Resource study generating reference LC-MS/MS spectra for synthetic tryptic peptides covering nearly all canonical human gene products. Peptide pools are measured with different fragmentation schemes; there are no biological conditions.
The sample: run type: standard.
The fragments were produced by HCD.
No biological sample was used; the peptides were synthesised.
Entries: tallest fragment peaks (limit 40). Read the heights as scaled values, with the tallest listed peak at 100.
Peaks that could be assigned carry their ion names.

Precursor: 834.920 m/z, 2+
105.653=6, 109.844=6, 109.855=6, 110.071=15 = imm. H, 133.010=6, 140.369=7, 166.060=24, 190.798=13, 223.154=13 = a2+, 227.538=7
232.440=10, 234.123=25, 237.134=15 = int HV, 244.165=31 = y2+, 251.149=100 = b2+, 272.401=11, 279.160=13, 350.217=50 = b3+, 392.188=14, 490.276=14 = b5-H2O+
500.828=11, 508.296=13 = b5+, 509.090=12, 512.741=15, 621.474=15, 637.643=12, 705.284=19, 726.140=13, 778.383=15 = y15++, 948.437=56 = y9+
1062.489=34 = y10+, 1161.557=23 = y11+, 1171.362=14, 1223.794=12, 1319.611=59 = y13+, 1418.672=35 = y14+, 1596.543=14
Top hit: IHVSAVNPSYNGGEPK - very likely, 90%
Chemical formula: C73H113N21O24; Theoretical neutral mass: 1667.8267 Da; Bond coverage: 7 of 15; Measured neutral mass: 1667.825 Da; Residues the ladder does not order: S4-A5, P8-E14, P15-K16